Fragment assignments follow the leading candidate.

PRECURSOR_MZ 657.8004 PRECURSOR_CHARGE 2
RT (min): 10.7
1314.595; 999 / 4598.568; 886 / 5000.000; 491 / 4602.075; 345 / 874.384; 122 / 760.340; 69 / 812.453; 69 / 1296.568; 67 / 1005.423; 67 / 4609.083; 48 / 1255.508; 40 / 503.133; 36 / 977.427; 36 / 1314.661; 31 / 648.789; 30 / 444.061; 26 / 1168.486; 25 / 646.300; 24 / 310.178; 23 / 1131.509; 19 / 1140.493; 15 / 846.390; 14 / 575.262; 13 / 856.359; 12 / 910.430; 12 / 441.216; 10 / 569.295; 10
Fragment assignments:
310.178: y(2) +YK
441.216: y(3) +M
575.262: b(5)
646.300: b(6) +A
760.340: b(7) +N
874.384: b(8) +N
1005.423: b(9) +M
1168.486: b(10) +Y
846.390: a(8)
977.427: a(9)
1140.493: a(10)
648.789: prec-H2O^2
1314.595: prec
Best hit: RMEASANNMYK 90%
Modifications: none
Formula: C53H87N17O18S2
Calculated mass: 1313.5856 Da
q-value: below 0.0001
Stretches of unproven order: R1-S5

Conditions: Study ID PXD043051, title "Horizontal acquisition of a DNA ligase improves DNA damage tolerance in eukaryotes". Taxonomy: Adineta vaga. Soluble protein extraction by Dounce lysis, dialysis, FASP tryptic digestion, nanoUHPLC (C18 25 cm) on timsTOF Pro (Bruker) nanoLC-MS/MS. Conditions of this sample: material: whole animal soluble protein extract. Digestion protease: trypsin. Note that the instrument was timsTOF Pro.